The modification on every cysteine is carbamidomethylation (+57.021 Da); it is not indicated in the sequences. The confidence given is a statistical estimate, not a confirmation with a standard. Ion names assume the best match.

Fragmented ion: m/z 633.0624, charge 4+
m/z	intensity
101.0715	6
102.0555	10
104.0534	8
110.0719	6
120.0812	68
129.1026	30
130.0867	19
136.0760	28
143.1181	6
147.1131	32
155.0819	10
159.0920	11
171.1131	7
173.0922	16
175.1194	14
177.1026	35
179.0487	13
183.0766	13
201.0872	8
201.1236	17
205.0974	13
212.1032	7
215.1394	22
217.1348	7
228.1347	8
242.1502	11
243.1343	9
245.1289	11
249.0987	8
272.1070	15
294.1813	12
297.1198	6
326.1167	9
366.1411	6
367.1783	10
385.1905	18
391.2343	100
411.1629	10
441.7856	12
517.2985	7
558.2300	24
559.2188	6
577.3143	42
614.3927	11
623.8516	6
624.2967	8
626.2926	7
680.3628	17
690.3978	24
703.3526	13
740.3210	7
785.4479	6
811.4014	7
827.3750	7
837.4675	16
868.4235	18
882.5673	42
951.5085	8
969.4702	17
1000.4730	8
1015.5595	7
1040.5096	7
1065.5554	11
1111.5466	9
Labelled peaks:
y1 +K	147.11
y4 +EQL	517.30
y5 +Y	680.36
y6 +M	811.40
y7 +G	868.42
y8 +T	969.47
y9 +A	1040.51
y10 +A	1111.55
b2 +GF	205.10
y1-H2O	129.10
y1-NH3	130.09
a2	177.10
internal-GAV	228.13
imm. Q	101.07
imm. E	102.06
imm. M	104.05
imm. F	120.08
imm. Y	136.08
Shortlist:
#1 GFSSSGPAATSGAVLQAATGMYEQLK	90%
Modifications: none | Error: -0.5 ppm | Bonds covered: 9 of 25 | Source protein: 26S proteasome non-ATPase regulatory subunit 8 (PSMD8, P48556) | Residues: 74-99 | Species: Homo sapiens | Measured neutral mass: 2528.220 Da

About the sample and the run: The sample comes from Homo sapiens. Experimental condition: material: bladder tissue; method: LC-MS/MS, Q Exactive HF. Precursor fragmentation: HCD.